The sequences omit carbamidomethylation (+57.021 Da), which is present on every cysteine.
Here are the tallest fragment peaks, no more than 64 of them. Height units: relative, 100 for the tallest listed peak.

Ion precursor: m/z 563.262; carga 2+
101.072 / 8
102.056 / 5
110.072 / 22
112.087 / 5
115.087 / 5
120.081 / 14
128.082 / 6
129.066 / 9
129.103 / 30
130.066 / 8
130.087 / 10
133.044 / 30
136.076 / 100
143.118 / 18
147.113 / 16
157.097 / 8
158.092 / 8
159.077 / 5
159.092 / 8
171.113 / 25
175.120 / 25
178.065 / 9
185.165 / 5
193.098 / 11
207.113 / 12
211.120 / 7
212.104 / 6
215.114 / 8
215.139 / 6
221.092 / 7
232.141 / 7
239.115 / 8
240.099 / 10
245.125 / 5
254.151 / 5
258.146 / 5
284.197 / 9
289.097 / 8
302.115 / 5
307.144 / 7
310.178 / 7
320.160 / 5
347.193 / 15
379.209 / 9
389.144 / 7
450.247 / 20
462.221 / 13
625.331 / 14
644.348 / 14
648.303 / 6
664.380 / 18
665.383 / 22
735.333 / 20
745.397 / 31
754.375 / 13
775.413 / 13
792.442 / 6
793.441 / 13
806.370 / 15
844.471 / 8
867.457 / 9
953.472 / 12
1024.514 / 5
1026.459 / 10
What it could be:
1) VGYASWDAEK - 0.99
Explained intensity: 34% | Bond coverage: 8 of 9 | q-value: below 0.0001 | From protein: Ribosomal L1 domain-containing protein 1 (NCU11321, A7UWT0) | Taxon: Neurospora crassa | Residues the ladder does not order: A8-E9
Fragment matches: 102.056 is imm. E, 129.103 is a2+, 130.087 is y1-NH3+, 136.076 is imm. Y, 147.113 is y1+, 157.097 is b2+, 159.092 is imm. W, 258.146 is y2-H2O+, 320.160 is b3+, 347.193 is y3+, 389.144 is internal-SWD, 462.221 is y4+, 648.303 is y5+, 735.333 is y6+, 806.370 is y7+, 1026.459 is y9+

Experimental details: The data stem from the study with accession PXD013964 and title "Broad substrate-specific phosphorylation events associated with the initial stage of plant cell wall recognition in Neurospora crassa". Taxon: Neurospora crassa. The sample: strain: FGSC 2489; genotype: wild type; medium: Vogel's salts, pre-grown on 2% sucrose; treatment: D-xylose; dose: 2 mM; time: 2 minute. The enzyme used for digestion was trypsin. Acquisition instrument: Q Exactive.